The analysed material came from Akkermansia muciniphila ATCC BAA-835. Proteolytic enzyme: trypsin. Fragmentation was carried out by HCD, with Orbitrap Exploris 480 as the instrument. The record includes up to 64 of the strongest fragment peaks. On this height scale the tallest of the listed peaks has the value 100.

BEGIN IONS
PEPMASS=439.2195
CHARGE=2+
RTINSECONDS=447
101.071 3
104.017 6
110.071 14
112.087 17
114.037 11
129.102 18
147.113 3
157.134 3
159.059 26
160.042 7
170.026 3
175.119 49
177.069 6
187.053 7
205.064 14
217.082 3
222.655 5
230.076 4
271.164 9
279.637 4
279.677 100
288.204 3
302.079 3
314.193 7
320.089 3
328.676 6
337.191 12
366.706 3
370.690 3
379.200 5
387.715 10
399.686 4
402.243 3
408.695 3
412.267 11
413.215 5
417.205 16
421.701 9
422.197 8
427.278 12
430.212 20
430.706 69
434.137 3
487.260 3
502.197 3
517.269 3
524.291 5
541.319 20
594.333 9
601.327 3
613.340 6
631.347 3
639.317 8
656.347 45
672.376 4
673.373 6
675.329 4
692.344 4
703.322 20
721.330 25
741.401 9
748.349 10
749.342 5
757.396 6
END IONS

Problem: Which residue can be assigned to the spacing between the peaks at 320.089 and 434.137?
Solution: The two peaks differ by 114.048; this matches asparagine (N), residue mass 114.043.

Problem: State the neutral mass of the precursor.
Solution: The expression (m/z − 1.00728) × 2 evaluates to 876.424 Da.

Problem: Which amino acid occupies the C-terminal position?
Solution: Arginine [R].

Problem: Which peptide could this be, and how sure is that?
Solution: CTDNLRR, probability 0.98

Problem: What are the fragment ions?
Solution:
- y4²⁺, 279.677
- p-NH3²⁺, 430.706
- y1, 175.119
- y5-NH3, 656.347
- b6, 703.322
- p-H2O²⁺, 430.212
- y4-NH3, 541.319
- R-NH3 immonium, 112.087
- b2, 205.064
- y5²⁺, 337.191
- y3-NH3, 427.278
- y6²⁺, 387.715
- y4-NH3²⁺, 271.164
- b2-H2O, 187.053
- y2-NH3, 314.193
- y6-NH3, 757.396
- y5, 673.373
- y5-NH3²⁺, 328.676
- a2, 177.069
- y6-NH3²⁺, 379.200
- a6, 675.329
- internal-DN, 230.076
- b3, 320.089
- b4, 434.137
- b3-H2O, 302.079
- internal-TD, 217.082